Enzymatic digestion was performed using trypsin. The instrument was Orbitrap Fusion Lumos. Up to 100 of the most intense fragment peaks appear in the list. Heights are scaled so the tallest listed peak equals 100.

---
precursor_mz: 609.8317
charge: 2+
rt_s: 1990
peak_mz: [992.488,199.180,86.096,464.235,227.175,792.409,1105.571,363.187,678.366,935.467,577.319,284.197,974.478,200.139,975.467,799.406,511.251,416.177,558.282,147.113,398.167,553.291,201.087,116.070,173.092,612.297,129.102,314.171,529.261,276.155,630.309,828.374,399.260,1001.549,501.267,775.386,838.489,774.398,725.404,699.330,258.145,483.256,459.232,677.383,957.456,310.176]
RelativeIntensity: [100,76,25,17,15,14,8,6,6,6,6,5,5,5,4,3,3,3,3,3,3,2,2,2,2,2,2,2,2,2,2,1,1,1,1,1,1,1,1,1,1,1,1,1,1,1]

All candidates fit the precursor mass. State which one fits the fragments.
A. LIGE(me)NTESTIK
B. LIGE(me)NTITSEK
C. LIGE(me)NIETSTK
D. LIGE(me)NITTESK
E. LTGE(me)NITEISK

Choose B, LIGE(me)NTITSEK.

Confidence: 90%
Peaks accounted for: 86.096 -> imm(L/I); 129.102 -> y1-H2O; 147.113 -> y1; 173.092 -> internal GE(me)-CO; 199.180 -> a2; 201.087 -> internal GE(me); 227.175 -> b2; 258.145 -> y2-H2O; 276.155 -> y2; 284.197 -> b3; 314.171 -> internal IGE(me); 363.187 -> y3; 416.177 -> internal GE(me)NT; 459.232 -> y8-H2O²⁺; 464.235 -> y4; 553.291 -> y10²⁺; 577.319 -> y5; 678.366 -> y6; 774.398 -> y7-H2O; 775.386 -> y7-NH3; 792.409 -> y7; 935.467 -> y8; 974.478 -> y9-H2O; 975.467 -> y9-NH3; 992.488 -> y9; 1105.571 -> y10